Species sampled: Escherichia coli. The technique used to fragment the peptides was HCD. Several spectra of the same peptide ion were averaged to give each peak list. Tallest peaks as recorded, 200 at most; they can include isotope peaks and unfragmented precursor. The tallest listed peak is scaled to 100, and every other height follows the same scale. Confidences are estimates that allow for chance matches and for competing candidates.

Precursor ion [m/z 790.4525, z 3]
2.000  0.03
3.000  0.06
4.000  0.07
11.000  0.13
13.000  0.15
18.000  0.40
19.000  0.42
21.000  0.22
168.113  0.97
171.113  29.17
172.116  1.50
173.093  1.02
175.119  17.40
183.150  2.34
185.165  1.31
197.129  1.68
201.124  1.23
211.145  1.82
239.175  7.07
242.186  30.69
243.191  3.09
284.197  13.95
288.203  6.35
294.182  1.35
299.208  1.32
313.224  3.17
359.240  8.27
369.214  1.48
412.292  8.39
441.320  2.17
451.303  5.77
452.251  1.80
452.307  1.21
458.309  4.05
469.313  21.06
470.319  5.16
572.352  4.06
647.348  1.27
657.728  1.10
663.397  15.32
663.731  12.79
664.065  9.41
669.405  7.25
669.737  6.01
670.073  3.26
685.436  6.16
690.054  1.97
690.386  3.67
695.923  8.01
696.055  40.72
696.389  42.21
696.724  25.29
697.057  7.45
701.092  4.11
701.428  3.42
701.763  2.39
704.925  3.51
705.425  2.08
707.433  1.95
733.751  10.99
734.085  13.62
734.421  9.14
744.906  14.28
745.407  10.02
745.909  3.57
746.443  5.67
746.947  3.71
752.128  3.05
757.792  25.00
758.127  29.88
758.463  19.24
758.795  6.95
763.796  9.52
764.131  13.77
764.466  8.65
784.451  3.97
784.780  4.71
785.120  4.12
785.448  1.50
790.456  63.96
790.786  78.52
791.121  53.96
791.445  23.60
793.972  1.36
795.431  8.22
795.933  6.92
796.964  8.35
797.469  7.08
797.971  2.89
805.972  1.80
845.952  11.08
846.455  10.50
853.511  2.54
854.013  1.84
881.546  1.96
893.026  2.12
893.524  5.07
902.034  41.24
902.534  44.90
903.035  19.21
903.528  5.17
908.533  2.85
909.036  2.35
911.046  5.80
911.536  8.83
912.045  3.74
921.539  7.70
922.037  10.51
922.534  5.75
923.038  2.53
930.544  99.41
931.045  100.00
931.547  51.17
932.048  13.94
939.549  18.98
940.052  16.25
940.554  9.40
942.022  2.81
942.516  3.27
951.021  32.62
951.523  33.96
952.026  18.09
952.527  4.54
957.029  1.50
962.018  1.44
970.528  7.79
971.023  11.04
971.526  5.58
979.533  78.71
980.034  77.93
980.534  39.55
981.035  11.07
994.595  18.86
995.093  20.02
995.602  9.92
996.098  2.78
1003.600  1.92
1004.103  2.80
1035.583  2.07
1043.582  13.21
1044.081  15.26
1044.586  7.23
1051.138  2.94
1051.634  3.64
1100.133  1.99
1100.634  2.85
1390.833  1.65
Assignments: y1 +R = 175.119, y2 +L = 288.203, y3 +A = 359.240, y4 +V = 458.309, y5 +N = 572.352, y6 +L = 685.436, y14²⁺ = 744.906, y15²⁺ +T = 795.431, y16²⁺ +T = 845.952, y18²⁺ +PL = 951.021, y19²⁺ +G = 979.533, y20²⁺ +K = 1043.582, y20³⁺ = 696.055, y21²⁺ +I = 1100.133, y21³⁺ = 733.751, b2 +VA = 171.113, b3 +I = 284.197, b4 +K = 412.292, b5 +G = 469.313, b9 = 881.546, y14-H3PO4 = 1390.833, y14-H3PO4²⁺ = 695.923, y15-H3PO4²⁺ = 746.443, y16-H3PO4²⁺ = 796.964, y17-H3PO4²⁺ = 853.511, y18-H3PO4²⁺ = 902.034, y18-H2O²⁺ = 942.022, y19-H3PO4²⁺ = 930.544, y19-H2O²⁺ = 970.528, y19-NH3²⁺ = 971.023, y20-H3PO4²⁺ = 994.595, y21-H3PO4²⁺ = 1051.138, b5-H2O = 451.303, b17-H3PO4²⁺ = 793.972, a5 = 441.320, prec-H3PO4³⁺ = 757.792, prec-H2O³⁺ = 784.451, prec³⁺ = 790.456, PL-CO internal = 183.150, PV internal = 197.129, PL internal = 211.145, IK internal = 242.186, IKG internal = 299.208, AIK internal = 313.224, GPLT internal = 369.214, b2+i = 172.116, IK internal+i = 243.191, b5-H2O+i = 452.307, b5+i = 470.319, y20³⁺+i = 696.389, y20³⁺+2i = 696.724, y20³⁺+3i = 697.057, y21³⁺+i = 734.085, y21³⁺+2i = 734.421, y14²⁺+i = 745.407, y14²⁺+2i = 745.909, y15-H3PO4²⁺+i = 746.947, prec-H3PO4³⁺+i = 758.127, prec-H3PO4³⁺+2i = 758.463, prec-H3PO4³⁺+3i = 758.795, prec-H2O³⁺+i = 784.780, prec-H2O³⁺+2i = 785.120, prec-H2O³⁺+3i = 785.448, prec³⁺+i = 790.786, prec³⁺+2i = 791.121, prec³⁺+3i = 791.445, y15²⁺+i = 795.933, y16-H3PO4²⁺+i = 797.469, y16-H3PO4²⁺+2i = 797.971, y16²⁺+i = 846.455, y17-H3PO4²⁺+i = 854.013, y18-H3PO4²⁺+i = 902.534, y18-H3PO4²⁺+2i = 903.035, y18-H3PO4²⁺+3i = 903.528, y19-H3PO4²⁺+i = 931.045, y19-H3PO4²⁺+2i = 931.547, y19-H3PO4²⁺+3i = 932.048, y18-H2O²⁺+i = 942.516, y18²⁺+i = 951.523, y18²⁺+2i = 952.026, y18²⁺+3i = 952.527, y19-NH3²⁺+i = 971.526, y19²⁺+i = 980.034, y19²⁺+2i = 980.534, y19²⁺+3i = 981.035, y20-H3PO4²⁺+i = 995.093, y20-H3PO4²⁺+2i = 995.602, y20-H3PO4²⁺+3i = 996.098, y20²⁺+i = 1044.081, y20²⁺+2i = 1044.586, y21-H3PO4²⁺+i = 1051.634, y21²⁺+i = 1100.634
ID: VAIKGPLTTPVGGGIRS[Phospho]LNVALR (confidence 0.98)
Mods: phosphorylation on S17; Intensity explained: 86%; Cleavages seen: 13 of 22; Species: Escherichia coli; Order not fixed by the main ion series: V1-A2, P6-L7, P10-S17